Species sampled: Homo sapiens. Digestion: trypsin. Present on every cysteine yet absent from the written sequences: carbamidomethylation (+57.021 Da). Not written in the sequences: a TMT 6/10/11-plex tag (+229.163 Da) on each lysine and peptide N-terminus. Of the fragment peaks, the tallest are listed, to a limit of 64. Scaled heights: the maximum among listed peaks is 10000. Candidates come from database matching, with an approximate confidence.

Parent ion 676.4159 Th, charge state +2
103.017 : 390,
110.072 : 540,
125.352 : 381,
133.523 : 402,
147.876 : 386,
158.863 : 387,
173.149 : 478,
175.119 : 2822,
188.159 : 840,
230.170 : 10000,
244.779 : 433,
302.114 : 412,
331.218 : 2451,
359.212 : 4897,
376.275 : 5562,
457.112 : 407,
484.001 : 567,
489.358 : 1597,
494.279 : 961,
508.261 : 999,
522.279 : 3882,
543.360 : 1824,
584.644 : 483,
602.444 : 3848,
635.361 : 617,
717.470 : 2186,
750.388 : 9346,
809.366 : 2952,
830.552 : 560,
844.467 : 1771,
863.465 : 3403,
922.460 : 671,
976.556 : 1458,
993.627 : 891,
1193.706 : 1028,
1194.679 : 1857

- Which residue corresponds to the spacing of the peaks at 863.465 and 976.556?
  Gap 113.091: leucine or isoleucine (L/I), residue mass 113.084.

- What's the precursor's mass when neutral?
  By the relation M = (m/z − 1.00728) × 2, M is 1350.817 Da.

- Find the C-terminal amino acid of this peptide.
  K, lysine.

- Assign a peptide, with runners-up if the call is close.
  EYIDLLK - secure

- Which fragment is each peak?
  intact tag 230.17
a1 331.22
b1 359.21
y1 376.28
y2 489.36
a2 494.28
b2 522.28
y3 602.44
b3 635.36
y4 717.47
b4 750.39
y5 830.55
b5 863.47
b6 976.56
y6 993.63

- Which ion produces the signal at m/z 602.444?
  m/z 602.444 corresponds to y3, i.e. the last 3 residues (LLK), charge 1+.

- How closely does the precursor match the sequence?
  theoretical_mz=676.4155; error=+0.6 ppm.